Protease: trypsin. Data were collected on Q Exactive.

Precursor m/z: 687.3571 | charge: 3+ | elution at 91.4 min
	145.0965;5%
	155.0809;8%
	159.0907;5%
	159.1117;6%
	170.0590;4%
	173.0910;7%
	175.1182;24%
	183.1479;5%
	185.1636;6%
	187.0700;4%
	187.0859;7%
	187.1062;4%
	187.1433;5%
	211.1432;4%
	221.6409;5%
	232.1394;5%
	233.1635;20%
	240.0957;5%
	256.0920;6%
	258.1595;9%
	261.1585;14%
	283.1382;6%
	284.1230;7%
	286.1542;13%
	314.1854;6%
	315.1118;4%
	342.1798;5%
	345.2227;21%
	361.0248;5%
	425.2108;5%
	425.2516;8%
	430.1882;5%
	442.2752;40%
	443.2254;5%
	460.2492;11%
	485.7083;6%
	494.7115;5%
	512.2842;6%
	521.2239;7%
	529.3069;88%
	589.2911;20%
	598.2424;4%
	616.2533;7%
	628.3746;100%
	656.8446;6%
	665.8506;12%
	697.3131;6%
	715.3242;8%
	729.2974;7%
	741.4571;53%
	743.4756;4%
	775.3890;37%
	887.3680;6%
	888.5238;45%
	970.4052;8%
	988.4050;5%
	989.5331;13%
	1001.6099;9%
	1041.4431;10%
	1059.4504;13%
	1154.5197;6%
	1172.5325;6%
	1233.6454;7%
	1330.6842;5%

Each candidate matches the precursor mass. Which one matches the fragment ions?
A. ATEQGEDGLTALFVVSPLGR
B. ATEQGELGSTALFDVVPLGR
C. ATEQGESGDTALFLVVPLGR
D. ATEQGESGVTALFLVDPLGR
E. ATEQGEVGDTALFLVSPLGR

Pick E, ATEQGEVGDTALFLVSPLGR. b and y ions matched in the spectrum: 10 for A, 8 for B, 8 for C, 8 for D and 17 for E.

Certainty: secure
Marked peaks: 145.0965 = a2, 155.0809 = b2-H2O, 159.1117 = VS-CO internal, 173.0910 = b2, 175.1182 = y1, 183.1479 = PL-CO internal, 187.0700 = GE internal, 187.1062 = VS internal, 211.1432 = PL internal, 221.6409 = y4++, 232.1394 = y2, 233.1635 = LF-CO internal, 261.1585 = LF internal, 284.1230 = b3-H2O, 345.2227 = y3, 425.2516 = y4-NH3, 430.1882 = b4, 442.2752 = y4, 512.2842 = y5-NH3, 529.3069 = y5, 598.2424 = b6-H2O, 616.2533 = b6, 628.3746 = y6, 697.3131 = b7-H2O, 715.3242 = b7, 741.4571 = y7, 887.3680 = b9, 888.5238 = y8, 970.4052 = b10-H2O, 1001.6099 = y9, 1041.4431 = b11-H2O, 1059.4504 = b11, 1154.5197 = b12-H2O, 1172.5325 = b12
Apparently also in the isolation window: VWEGPC[Carbamidomethyl]PPFTLSVEDAVR, 3+, precursor 687.00. Ions: 286.1542 = b2, 460.2492 = y4, 589.2911 = y5, 729.2974 = b6, 775.3890 = y7, 1233.6454 = y11, 1330.6842 = y12